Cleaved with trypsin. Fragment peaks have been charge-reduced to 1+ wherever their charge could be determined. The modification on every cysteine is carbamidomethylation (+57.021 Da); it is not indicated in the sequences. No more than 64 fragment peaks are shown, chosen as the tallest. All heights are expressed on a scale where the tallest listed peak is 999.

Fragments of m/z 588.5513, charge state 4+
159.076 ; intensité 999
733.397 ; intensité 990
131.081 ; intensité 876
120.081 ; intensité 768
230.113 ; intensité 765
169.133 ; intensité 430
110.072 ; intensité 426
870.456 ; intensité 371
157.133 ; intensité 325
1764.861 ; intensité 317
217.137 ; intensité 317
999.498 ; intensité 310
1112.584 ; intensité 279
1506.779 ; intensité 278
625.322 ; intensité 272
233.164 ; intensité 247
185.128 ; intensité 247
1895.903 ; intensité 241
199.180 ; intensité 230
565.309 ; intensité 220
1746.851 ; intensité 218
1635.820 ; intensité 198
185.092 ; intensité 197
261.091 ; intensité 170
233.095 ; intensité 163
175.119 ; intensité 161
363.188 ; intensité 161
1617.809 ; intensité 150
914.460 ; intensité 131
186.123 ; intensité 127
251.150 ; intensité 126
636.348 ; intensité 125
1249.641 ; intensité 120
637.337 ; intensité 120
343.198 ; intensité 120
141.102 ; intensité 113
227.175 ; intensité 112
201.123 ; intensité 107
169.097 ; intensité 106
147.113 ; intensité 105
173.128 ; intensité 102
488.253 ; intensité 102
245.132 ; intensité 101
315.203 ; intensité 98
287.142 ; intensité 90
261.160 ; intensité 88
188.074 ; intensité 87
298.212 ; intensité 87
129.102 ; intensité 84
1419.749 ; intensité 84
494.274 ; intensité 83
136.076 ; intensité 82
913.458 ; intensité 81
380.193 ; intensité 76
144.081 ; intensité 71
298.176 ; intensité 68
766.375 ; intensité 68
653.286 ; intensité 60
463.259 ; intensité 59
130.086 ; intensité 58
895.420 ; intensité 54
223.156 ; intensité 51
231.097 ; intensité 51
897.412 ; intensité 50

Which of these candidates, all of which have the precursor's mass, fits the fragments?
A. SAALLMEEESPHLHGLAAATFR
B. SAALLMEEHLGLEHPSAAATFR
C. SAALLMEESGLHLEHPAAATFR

C, peptide SAALLMEESGLHLEHPAAATFR. The b and y ions that match come to 11 for A, 12 for B and 18 for C.

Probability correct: 99%
Ion assignments: 175.119 y1; 494.274 y4; 565.309 y5; 636.348 y6; 733.397 y7; 870.456 y8; 999.498 y9; 1112.584 y10; 1249.641 y11; 625.322 y11 2+; 1419.749 y13; 1506.779 y14; 1635.820 y15; 1764.861 y16; 1895.903 y17; 159.076 b2; 230.113 b3; 343.198 b4; 1617.809 y15-H2O; 1746.851 y16-H2O; 131.081 a2; 315.203 a4; 141.102 PA-CO internal; 157.133 AL-CO internal; 169.097 PA internal; 185.128 AL internal; 199.180 LL-CO internal; 217.137 LM-CO internal; 223.156 LH-CO internal; 227.175 LL internal; 233.095 ME-CO internal; 245.132 LM internal; 251.150 LH internal; 261.091 ME internal; 298.212 ALL internal; 380.193 HLE internal; 110.072 immonium H; 120.081 immonium F